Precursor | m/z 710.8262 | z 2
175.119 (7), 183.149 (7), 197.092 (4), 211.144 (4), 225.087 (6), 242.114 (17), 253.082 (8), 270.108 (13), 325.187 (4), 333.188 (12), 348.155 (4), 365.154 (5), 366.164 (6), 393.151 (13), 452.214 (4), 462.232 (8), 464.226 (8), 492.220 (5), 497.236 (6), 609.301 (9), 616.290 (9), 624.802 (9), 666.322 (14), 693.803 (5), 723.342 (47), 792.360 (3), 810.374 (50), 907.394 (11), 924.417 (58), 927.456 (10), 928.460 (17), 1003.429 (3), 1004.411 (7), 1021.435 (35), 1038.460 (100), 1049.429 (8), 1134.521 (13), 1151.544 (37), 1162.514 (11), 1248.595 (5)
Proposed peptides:
* (+57.02)-DPLNNSGGFESAR (0.65)
* D(+57.02)PLNNSGGFESAR (0.25)
The peaks do not settle the modification site.
Protein match: Sestrin-2 (SESN2, P58004) | Precursor neutral mass: 1419.638 Da
Matched peaks for the leading candidate: y1 175.12 | y3 333.19 | y4 462.23 | y5 609.30 | y6 666.32 | y7 723.34 | y8 810.37 | y9 924.42 | y10 1038.46 | y11 1151.54 | y12 1248.60 | y12++ 624.80 | b2 270.11 | b4 497.24 | y8-H2O 792.36 | y9-NH3 907.39 | y10-NH3 1021.44 | y11-NH3 1134.52 | y12-NH3++ 616.29 | a2 242.11 | internal PL-CO 183.15 | internal PL 211.14 | internal PLN 325.19

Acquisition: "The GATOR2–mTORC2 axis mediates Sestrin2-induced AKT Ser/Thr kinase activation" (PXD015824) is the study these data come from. The specimen is from Homo sapiens. Sample conditions: strain: HepG2; material: cell lysate; extract: anti-Flag pull-down; time: 24 h after adenovirus. Protease used: trypsin. Acquisition details: instrument Orbitrap Fusion, fragmentation HCD.